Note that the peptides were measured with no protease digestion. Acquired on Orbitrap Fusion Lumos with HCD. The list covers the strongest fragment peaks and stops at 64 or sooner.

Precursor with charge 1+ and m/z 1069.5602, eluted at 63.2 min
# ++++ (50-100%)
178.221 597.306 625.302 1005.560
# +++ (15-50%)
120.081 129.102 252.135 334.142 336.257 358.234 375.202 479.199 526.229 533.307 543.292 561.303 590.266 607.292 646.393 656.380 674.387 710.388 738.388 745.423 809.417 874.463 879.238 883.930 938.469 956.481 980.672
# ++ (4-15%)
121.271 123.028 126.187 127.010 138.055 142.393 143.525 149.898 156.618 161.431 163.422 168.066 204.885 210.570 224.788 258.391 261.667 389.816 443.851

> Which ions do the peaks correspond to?
334.14 is internal-M(+15.99)SV | 375.20 is b3-CH4SO | 526.23 is b4 | 561.30 is b5-CH4SO | 597.31 is a5 | 607.29 is b5-H2O | 625.30 is b5 | 674.39 is b6-CH4SO | 710.39 is a6 | 738.39 is b6 | 745.42 is b7-CH4SO | 809.42 is b7 | 874.46 is b8-CH4SO | 938.47 is b8 | 1005.56 is parent-CH4SO

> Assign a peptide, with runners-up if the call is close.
{"KYM(+15.99)SVIAEL": "very high"}

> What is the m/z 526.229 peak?
Peak m/z 526.229 -> b4: the first 4 residues (KYMS), charge 1+.

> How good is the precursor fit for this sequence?
Computed m/z 1069.5598, giving +0.4 ppm error.

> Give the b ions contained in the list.
b4, b5, b6, b7 and b8.

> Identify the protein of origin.
ATP synthase mitochondrial F1 complex assembly factor 1 (ATPAF1, Q5TC12), residues 302 to 310.